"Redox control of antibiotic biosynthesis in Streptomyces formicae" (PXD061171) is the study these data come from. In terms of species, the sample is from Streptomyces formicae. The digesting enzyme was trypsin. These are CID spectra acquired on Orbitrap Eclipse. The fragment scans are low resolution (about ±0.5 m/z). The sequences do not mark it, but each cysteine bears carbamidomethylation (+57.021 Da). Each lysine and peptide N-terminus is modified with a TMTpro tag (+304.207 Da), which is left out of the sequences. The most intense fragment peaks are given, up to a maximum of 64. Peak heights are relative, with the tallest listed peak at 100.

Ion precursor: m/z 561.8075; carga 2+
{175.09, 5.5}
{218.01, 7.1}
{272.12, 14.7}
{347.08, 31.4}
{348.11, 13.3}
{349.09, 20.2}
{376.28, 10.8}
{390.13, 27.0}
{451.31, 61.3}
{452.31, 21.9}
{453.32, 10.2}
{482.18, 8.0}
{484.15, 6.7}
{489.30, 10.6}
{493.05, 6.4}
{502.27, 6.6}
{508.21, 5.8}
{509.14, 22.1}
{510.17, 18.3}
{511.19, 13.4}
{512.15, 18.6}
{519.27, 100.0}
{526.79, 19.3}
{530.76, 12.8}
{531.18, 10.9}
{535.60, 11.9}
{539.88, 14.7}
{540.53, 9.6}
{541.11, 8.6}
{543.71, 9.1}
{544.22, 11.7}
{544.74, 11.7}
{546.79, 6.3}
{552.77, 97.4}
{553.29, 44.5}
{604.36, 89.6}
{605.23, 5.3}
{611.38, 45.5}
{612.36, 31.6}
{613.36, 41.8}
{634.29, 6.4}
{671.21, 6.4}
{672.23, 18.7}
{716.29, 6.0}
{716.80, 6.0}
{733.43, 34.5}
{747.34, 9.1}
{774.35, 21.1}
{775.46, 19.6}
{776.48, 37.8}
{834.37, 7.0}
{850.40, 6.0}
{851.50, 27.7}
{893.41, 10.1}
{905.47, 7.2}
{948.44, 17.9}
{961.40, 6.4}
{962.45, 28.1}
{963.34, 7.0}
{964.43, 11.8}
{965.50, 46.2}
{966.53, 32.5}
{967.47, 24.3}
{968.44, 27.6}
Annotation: y1 +R 175.09, y3 +TN 390.13, y4 +E 519.27, y5 +D 634.29, y6 +I 747.34, b1 +A 376.28, b2 +I 489.30, b3 +D 604.36, b4 +E 733.43, b5 +T 834.37, b6 +N 948.44, y2-NH3 272.12, y4-NH3 502.27, p-H2O²⁺ 552.77, b3 isotope 605.23
Interpretation: AIDETNR, 0.99
Formula: C40[13C]7H80N12[15N]2O17
Matched intensity: 33%
Backbone bonds with an ion: 6 of 6
Observed mass: 1121.600 Da
Stretches of unproven order: none